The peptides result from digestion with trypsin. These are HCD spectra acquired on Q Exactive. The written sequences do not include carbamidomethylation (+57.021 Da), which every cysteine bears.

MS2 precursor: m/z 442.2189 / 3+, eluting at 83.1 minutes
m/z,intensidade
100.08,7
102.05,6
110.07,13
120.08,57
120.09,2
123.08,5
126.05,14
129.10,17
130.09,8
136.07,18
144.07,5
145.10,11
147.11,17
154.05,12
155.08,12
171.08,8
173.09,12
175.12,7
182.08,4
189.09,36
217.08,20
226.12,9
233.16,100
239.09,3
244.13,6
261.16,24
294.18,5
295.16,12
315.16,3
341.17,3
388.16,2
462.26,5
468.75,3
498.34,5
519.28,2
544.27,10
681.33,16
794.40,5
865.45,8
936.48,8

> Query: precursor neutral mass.
Using (m/z − 1.00728) × 3, the mass is 1323.635 Da.

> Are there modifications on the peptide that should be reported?
None.

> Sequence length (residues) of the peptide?
Peptide length = 12 residues.

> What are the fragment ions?
102.05  immonium E
110.07  immonium H
120.08  immonium F
129.10  y1-H2O
130.09  y1-NH3
136.07  immonium Y
145.10  int. AT-CO
147.11  y1
155.08  int. AT-H2O
173.09  int. AT
189.09  a2
217.08  b2
226.12  int. ATA-H2O
244.13  int. ATA
294.18  y2
315.16  int. ATAA
341.17  y5^2
388.16  int. HSY
468.75  y8^2
519.28  y9^2
544.27  y4
681.33  y5
865.45  y7
936.48  y8

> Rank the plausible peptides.
SEATAAIHSYFK
Estimated probability: 0.90

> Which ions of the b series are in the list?
b2.

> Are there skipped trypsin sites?
The peptide contains none.

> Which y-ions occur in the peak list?
y1, y2, y4, y5, y7, y8 and y9.